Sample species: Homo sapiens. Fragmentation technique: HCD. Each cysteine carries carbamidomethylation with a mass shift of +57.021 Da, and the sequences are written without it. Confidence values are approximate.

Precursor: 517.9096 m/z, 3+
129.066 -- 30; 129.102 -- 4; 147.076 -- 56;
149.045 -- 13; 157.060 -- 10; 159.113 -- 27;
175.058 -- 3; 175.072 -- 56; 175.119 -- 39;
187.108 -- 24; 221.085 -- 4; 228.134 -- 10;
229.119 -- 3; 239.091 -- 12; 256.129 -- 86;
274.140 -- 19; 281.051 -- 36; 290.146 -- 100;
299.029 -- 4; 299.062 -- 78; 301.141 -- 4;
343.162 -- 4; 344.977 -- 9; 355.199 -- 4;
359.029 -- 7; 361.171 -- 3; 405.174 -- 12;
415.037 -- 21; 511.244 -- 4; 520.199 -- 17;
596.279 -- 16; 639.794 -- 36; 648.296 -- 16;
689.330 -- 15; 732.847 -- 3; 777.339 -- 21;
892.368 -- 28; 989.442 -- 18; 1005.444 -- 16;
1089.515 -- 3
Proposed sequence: SSVSSVLDEKDDDR [secure, 99%]
Theoretical neutral mass: 1550.7060 Da
Backbone bonds with an ion: 12 of 13
Source protein: Rabenosyn-5 (RBSN, Q9H1K0)
Location: 235-248
Species: Homo sapiens
Marked peaks:
290.146 → y2+
256.129 → b3-H2O+
147.076 → a2+
175.072 → b2+
175.119 → y1+
639.794 → y11++
892.368 → y7+
159.113 → internal SV-CO
187.108 → internal SV
777.339 → y6+
274.140 → b3+
520.199 → y4+
596.279 → y10++
1005.444 → y8+
648.296 → y5+
689.330 → y12++
405.174 → y3+
157.060 → b2-H2O+
343.162 → b4-H2O+
732.847 → y13++
361.171 → b4+
229.119 → internal LD